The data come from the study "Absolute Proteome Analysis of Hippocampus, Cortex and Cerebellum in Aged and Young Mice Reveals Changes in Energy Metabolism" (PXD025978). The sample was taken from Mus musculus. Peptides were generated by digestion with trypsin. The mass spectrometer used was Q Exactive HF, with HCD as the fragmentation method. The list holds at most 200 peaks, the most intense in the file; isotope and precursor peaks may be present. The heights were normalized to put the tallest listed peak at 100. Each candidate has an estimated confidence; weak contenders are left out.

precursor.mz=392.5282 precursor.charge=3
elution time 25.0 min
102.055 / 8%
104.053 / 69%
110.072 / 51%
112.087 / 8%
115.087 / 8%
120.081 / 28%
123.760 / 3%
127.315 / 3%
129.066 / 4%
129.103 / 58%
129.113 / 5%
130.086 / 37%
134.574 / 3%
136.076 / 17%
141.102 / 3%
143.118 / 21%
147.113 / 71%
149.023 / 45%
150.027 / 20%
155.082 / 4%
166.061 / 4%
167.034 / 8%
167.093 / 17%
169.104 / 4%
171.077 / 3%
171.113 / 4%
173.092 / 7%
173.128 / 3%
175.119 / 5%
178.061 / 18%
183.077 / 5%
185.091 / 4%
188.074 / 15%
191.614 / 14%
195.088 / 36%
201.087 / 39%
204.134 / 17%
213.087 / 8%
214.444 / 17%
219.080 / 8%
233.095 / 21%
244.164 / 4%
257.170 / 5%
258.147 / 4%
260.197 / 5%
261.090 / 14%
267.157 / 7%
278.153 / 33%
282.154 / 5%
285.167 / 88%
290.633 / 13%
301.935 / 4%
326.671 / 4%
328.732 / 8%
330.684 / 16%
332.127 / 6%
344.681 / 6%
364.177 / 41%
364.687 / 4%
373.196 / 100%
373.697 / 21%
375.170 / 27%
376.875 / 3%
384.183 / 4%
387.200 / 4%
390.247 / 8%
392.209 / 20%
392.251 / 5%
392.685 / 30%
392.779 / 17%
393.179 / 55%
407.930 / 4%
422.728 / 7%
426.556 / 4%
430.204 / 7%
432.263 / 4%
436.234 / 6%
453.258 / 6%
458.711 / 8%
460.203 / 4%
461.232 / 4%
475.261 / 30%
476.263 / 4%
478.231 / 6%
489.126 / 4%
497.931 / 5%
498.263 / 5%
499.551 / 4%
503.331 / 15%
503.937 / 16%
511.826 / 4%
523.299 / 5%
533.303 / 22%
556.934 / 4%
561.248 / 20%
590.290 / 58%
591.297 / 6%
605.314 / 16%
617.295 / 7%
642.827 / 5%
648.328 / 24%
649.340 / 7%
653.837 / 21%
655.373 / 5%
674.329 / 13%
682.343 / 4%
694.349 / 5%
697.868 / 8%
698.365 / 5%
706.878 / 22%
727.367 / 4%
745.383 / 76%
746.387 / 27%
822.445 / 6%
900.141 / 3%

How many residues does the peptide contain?
10 amino acid residues.

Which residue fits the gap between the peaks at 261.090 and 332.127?
The gap is 71.037, which matches alanine (A), residue mass 71.037.

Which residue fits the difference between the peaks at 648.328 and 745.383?
The gap is 97.055, which matches proline (P), residue mass 97.053.

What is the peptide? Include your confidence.
MEAVPDTERK, very strong, 99%

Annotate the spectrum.
- 147.113: y(1)
- 533.303: y(4)
- 267.157: y(4) 2+
- 648.328: y(5)
- 745.383: y(6)
- 373.196: y(6) 2+
- 422.728: y(7) 2+
- 282.154: y(7) 3+
- 261.090: b(2)
- 332.127: b(3)
- 129.103: y(1)-H2O
- 130.086: y(1)-NH3
- 258.147: y(4)-H2O 2+
- 727.367: y(6)-H2O
- 233.095: a(2)
- 387.200: internal-TER
- 102.055: imm. E
- 104.053: imm. M
- 112.087: imm. R-NH3
- 129.113: imm. R
- 373.697: y(6) 2+ isotope
- 746.387: y(6) isotope